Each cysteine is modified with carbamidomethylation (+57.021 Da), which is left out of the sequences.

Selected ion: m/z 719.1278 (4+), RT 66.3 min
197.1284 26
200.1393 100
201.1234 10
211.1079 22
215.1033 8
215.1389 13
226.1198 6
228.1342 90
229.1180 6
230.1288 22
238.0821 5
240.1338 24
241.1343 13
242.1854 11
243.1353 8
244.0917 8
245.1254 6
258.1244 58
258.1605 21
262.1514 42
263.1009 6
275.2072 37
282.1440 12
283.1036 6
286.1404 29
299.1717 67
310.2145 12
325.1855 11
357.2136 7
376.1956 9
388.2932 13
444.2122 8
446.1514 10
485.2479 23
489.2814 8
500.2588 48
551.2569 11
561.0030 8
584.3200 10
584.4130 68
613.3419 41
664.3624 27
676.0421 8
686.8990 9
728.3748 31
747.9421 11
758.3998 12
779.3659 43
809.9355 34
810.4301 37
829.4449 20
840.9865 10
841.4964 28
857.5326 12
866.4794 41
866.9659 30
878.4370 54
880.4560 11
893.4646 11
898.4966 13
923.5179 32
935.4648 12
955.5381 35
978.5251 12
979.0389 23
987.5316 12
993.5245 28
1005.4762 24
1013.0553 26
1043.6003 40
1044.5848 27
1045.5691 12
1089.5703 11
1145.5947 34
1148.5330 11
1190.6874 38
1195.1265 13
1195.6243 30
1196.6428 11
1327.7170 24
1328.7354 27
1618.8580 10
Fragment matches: 200.1393: a2; 211.1079: b2-NH3; 228.1342: b2; 275.2072: y2; 282.1440: b3-NH3; 299.1717: b3; 310.2145: internal LPV; 388.2932: y3; 444.2122: internal SDQL; 446.1514: internal DSDQ; 485.2479: b4; 584.3200: b5; 584.4130: y5; 664.3624: y10(2+); 809.9355: y12(2+); 810.4301: y12(2+) iso1; 857.5326: y7; 866.4794: y13(2+); 978.5251: y15-NH3(2+); 1043.6003: y8; 1145.5947: y18(2+); 1190.6874: y9; 1195.1265: y19(2+); 1195.6243: y19(2+) iso1; 1327.7170: y10; 1618.8580: y12
ID: NLAWVDSDQLLYQHFWCLPVIKK
Est. probability: 0.99
Other contenders: n/a
Mods: only the fixed ones | Mass error: +3.0 ppm | Backbone bonds with an ion: 13 of 22 | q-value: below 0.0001 | Source protein: Large ribosomal subunit protein mL37 (MRPL37, Q9BZE1) | Position in protein: 372-394 | Species: Homo sapiens | Measured neutral mass: 2872.482 Da | Order not fixed by the main ion series: N1-L2, D6-L10, Y12-Q13, C17-L18, P19-V20

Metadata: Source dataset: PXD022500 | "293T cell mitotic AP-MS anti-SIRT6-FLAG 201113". Sample source (organism): Homo sapiens. Protein cleavage by trypsin. MS/MS on Q Exactive HF, fragmentation by HCD.